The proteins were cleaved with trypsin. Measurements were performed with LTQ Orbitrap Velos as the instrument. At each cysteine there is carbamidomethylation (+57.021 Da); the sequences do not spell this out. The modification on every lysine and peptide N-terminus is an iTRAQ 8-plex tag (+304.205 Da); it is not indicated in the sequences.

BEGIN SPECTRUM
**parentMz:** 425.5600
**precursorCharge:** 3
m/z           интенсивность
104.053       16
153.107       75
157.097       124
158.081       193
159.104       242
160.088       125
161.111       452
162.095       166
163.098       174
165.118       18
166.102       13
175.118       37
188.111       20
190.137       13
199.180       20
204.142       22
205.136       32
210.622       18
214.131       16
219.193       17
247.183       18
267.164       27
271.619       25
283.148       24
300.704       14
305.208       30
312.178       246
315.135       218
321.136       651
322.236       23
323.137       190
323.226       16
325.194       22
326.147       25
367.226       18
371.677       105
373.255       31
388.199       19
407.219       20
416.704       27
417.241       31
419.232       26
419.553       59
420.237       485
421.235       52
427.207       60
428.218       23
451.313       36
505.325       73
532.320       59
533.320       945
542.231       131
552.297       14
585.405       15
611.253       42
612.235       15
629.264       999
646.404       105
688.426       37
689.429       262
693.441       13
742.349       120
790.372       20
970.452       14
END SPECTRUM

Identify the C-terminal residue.
R, that is, arginine.

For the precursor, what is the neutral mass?
The expression (m/z − 1.00728) × 3 evaluates to 1273.658 Da.

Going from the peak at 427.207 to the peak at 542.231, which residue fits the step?
It works out to 115.024, which fits aspartate (D) (residue mass 115.027).

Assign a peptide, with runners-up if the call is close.
DLISDDHR (99%)

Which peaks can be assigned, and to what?
175.118: y(1)
271.619: y(4)^2
312.178: y(2)
315.135: y(5)^2
371.677: y(6)^2
419.553: prec-H2O^3
420.237: b(1)
427.207: y(3)
428.218: y(7)^2
505.325: a(2)
533.320: b(2)
542.231: y(4)
611.253: y(5)-H2O
612.235: y(5)-NH3
629.264: y(5)
646.404: b(3)
742.349: y(6)

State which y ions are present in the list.
y1, y2, y3, y4, y5, y6 and y7.

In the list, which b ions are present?
b1, b2 and b3.

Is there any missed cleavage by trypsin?
No missed cleavages.